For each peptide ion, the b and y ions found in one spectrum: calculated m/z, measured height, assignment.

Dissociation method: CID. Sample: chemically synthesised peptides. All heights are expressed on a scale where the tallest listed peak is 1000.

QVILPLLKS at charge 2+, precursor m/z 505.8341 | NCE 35
228.134[56] <b2>
234.145[59] <y2>
279.186[7] <y5++>
335.729[15] <y6++>
341.218[28] <b3>
347.229[26] <y3>
392.271[33] <y7++>
441.805[2] <y8++>
453.313[61] <b8++>
454.302[16] <b4>
460.313[19] <y4>
551.355[1] <b5>
557.366[1000] <y5>
664.439[7] <b6>
670.450[145] <y6>
777.523[46] <b7>
783.534[197] <y7>
882.602[3] <y8>
905.618[2] <b8>

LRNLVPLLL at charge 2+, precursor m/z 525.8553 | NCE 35
245.186[82] <y2>
249.163[3] <b4++>
270.192[5] <b2>
347.224[3] <b6++>
358.270[3] <y3>
384.235[2] <b3>
403.766[42] <b7++>
455.323[969] <y4>
460.308[935] <b8++>
469.313[22] <y8++>
497.319[31] <b4>
554.391[16] <y5>
596.388[1000] <b5>
667.475[1] <y6>
693.441[7] <b6>
781.518[3] <y7>
806.525[144] <b7>
919.609[44] <b8>
937.619[2] <y8>

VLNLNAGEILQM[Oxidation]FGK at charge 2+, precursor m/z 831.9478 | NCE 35
327.203[148] <b3>
351.203[142] <y3>
440.287[66] <b4>
498.238[263] <y4>
554.330[70] <b5>
555.287[51] <y10++>
612.308[11] <y11++>
625.367[220] <b6>
626.297[588] <y5>
668.850[31] <y12++>
682.388[26] <b7>
725.872[255] <y13++>
739.381[571] <y6>
782.414[48] <y14++>
811.431[129] <b8>
852.465[402] <y7>
924.515[218] <b9>
981.507[136] <y8>
1037.599[206] <b10>
1038.529[1000] <y9>
1109.566[448] <y10>
1165.658[164] <b11>
1223.609[443] <y11>
1312.693[111] <b12>
1336.693[111] <y12>
1450.736[48] <y13>
1459.761[144] <b13>
1516.783[54] <b14>

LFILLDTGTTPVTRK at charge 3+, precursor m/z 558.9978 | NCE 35
261.160[135] <b2>
300.695[3] <y5++>
303.214[1] <y2>
351.219[2] <y6++>
374.244[51] <b3>
401.743[1] <y7++>
404.262[1] <y3>
430.253[6] <y8++>
480.777[19] <y9++>
487.328[28] <b4>
503.330[1] <y4>
538.291[79] <y10++>
594.833[123] <y11++>
600.383[20] <y5>
600.412[20] <b5>
651.375[197] <y12++>
701.430[1] <y6>
707.917[1000] <y13++>
715.439[5] <b6>
764.940[1] <b14++>
781.451[73] <y14++>
802.478[1] <y7>
816.487[1] <b7>
859.500[1] <y8>
873.508[1] <b8>
960.547[2] <y9>
974.556[1] <b9>
1075.574[1] <y10>
1075.603[1] <b10>
1188.658[1] <y11>
1271.725[1] <b12>

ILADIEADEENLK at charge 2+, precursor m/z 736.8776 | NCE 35
227.175[90] <b2>
260.197[18] <y2>
298.213[39] <b3>
374.180[69] <y6++>
374.240[69] <y3>
413.239[243] <b4>
474.219[1] <y8++>
503.282[102] <y4>
526.324[197] <b5>
530.761[26] <y9++>
588.275[9] <y10++>
623.794[97] <y11++>
632.325[146] <y5>
655.366[207] <b6>
680.336[85] <y12++>
726.403[111] <b7>
747.352[287] <y6>
818.389[594] <y7>
841.430[76] <b8>
947.432[1000] <y8>
970.473[67] <b9>
1060.516[260] <y9>
1099.515[73] <b10>
1175.543[269] <y10>
1213.558[39] <b11>
1246.580[660] <y11>
1326.642[78] <b12>
1359.664[19] <y12>

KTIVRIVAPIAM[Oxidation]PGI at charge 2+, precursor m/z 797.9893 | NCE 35
286.176[317] <y3>
343.234[2] <b3>
433.212[79] <y4>
441.300[31] <b8++>
442.302[19] <b4>
489.827[9] <b9++>
504.249[20] <y5>
546.369[11] <b10++>
577.342[2] <y11++>
581.887[94] <b11++>
598.404[54] <b5>
617.333[9] <y6>
655.405[1000] <b12++>
683.418[36] <y13++>
703.931[69] <b13++>
711.488[68] <b6>
714.385[646] <y7>
732.442[223] <b14++>
733.942[26] <y14++>
785.423[222] <y8>
810.556[431] <b7>
881.593[912] <b8>
884.491[25] <y9>
978.646[28] <b9>
997.575[15] <y10>
1091.730[242] <b10>
1153.676[32] <y11>
1162.767[213] <b11>
1252.745[13] <y12>
1309.802[841] <b12>
1365.829[16] <y13>
1466.876[18] <y14>

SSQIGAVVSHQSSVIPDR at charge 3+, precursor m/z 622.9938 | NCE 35
175.071[5] <b2>
175.119[5] <y1>
194.103[1] <y3++>
290.146[12] <y2>
300.179[42] <y5++>
303.130[84] <b3>
387.199[295] <y3>
387.211[295] <y7++>
416.214[160] <b4>
451.241[81] <y8++>
473.235[37] <b5>
483.754[40] <b10++>
500.283[289] <y4>
519.770[79] <y9++>
544.273[79] <b6>
547.783[60] <b11++>
563.286[206] <y10++>
591.299[301] <b12++>
599.351[227] <y5>
612.820[402] <y11++>
634.815[59] <b13++>
643.341[71] <b7>
662.354[173] <y12++>
684.349[153] <b14++>
686.383[165] <y6>
697.873[129] <y13++>
726.384[1000] <y14++>
740.891[257] <b15++>
742.409[81] <b8>
773.415[63] <y7>
782.926[756] <y15++>
789.418[40] <b16++>
829.441[53] <b9>
846.931[149] <b17++>
846.955[149] <y16++>
890.471[12] <y17++>
901.474[19] <y8>
966.500[25] <b10>
1038.533[3] <y9>
1094.559[6] <b11>
1125.565[2] <y10>
1181.591[10] <b12>
1268.623[3] <b13>
1367.691[5] <b14>
1480.775[2] <b15>

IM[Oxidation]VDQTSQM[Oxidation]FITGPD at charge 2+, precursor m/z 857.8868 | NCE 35
261.127[14] <b2>
288.119[160] <y3>
360.195[68] <b3>
389.167[485] <y4>
475.222[69] <b4>
502.251[119] <y5>
603.281[191] <b5>
649.319[198] <y6>
704.328[146] <b6>
791.360[550] <b7>
796.355[301] <y7>
919.419[160] <b8>
924.413[275] <y8>
1011.445[322] <y9>
1066.454[213] <b9>
1112.493[283] <y10>
1213.523[162] <b10>
1240.551[50] <y11>
1326.607[1000] <b11>
1355.578[113] <y12>
1427.655[514] <b12>
1454.647[3] <y13>
1484.676[308] <b13>
1581.729[7] <b14>
1601.682[2] <y14>

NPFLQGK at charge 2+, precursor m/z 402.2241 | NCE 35
147.113[7] <y1>
204.134[90] <y2>
212.103[96] <b2>
223.142[1] <y4++>
296.676[142] <y5++>
332.193[124] <y3>
345.203[1000] <y6++>
359.171[89] <b3>
445.277[197] <y4>
472.255[37] <b4>
592.345[379] <y5>
600.314[25] <b5>
657.336[13] <b6>
689.398[39] <y6>